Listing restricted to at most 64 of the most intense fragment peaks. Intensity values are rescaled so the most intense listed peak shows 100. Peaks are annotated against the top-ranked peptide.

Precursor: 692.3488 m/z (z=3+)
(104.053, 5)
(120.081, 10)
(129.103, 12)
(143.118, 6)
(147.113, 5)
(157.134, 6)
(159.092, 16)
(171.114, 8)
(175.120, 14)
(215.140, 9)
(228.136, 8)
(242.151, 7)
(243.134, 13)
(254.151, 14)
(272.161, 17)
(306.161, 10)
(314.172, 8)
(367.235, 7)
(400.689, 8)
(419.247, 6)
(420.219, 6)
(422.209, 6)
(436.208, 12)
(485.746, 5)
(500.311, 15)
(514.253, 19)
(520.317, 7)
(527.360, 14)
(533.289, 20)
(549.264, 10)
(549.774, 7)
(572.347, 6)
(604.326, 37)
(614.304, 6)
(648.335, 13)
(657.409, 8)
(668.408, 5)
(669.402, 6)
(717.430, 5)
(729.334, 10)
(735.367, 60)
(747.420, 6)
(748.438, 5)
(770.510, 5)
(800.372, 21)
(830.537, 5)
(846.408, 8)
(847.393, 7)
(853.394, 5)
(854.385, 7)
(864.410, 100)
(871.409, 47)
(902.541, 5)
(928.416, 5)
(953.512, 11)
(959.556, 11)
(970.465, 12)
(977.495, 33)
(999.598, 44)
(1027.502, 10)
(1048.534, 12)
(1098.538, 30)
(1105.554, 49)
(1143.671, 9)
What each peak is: 175.120 = y1 | 306.161 = y2 | 419.247 = y3 | 533.289 = y4 | 604.326 = y5 | 735.367 = y6 | 864.410 = y7 | 977.495 = y8 | 1048.534 = y9 | 1105.554 = y10 | 614.304 = b6 | 729.334 = b7 | 800.372 = b8 | 400.689 = b8(2+) | 871.409 = b9 | 436.208 = b9(2+) | 485.746 = b10(2+) | 1027.502 = b11 | 514.253 = b11(2+) | 1098.538 = b12 | 549.774 = b12(2+) | 846.408 = y7-H2O | 853.394 = b9-H2O | 854.385 = b9-NH3 | 143.118 = AV-CO internal | 171.114 = AV internal | 215.140 = IE-CO internal | 228.136 = NL internal | 242.151 = AAV internal | 243.134 = IE internal | 314.172 = AIE internal | 104.053 = Imm-M | 159.092 = Imm-W
What it could be:
#1 AGNKGWDAAVGAIEMANLMR (very strong)
Formula: C88H143N27O27S2
Calculated mass: 2074.0088 Da
Protein match: 6,7-dimethyl-8-ribityllumazine synthase (ribH, A0A1M6KFX8)
Residues: 133-152

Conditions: The analysed material came from Desulfofundulus sp. TPOSR. Conditions of this sample: strain: TPOSR (DSM 110707); genome: GCF_011393055.1; material: cells; treatment: lactate (20 mM) as electron donor; time: mid-exponential phase. The proteins underwent trypsin digestion. Acquisition: HCD on Orbitrap Exploris 480.